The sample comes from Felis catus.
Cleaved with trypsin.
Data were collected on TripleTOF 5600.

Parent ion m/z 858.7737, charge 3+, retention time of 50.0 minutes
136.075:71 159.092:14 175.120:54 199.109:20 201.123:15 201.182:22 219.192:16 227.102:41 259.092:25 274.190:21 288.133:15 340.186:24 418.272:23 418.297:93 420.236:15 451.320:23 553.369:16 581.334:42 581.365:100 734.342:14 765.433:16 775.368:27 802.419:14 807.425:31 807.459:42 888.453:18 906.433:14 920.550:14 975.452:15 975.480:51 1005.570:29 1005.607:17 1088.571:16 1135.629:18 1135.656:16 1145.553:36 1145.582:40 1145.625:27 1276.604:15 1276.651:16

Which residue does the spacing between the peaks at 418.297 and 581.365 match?
The gap equals 163.068 and corresponds to tyrosine (Y), which has a residue mass of 163.063.

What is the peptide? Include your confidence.
  [+304.2054]-LYPELSQYMGLSLNEEEVR | 99%

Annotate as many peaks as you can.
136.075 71 imm Y
159.092 14 none
175.120 54 y_1
199.109 20 internal PE-CO
201.123 15 internal LS
201.182 22 none
219.192 16 none
227.102 41 internal PE
259.092 25 internal EE
274.190 21 y_2
288.133 15 none
340.186 24 internal PEL
418.272 23 none
418.297 93 b_1
420.236 15 none
451.320 23 none
553.369 16 a_2
581.334 42 none
581.365 100 b_2
734.342 14 none
765.433 16 none
775.368 27 y_6
802.419 14 none
807.425 31 none
807.459 42 b_4
888.453 18 y_7
906.433 14 none
920.550 14 b_5
975.452 15 none
975.480 51 y_8
1005.570 29 none
1005.607 17 none
1088.571 16 y_9
1135.629 18 b_7
1135.656 16 none
1145.553 36 none
1145.582 40 y_10
1145.625 27 none
1276.604 15 y_11
1276.651 16 none

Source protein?
PDZ domain-containing protein (SDCBP, A0ABI7WBG1), residues 54 to 72.

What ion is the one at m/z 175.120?
What appears at m/z 175.120 is y_1, namely the last residue (R), charge 1+.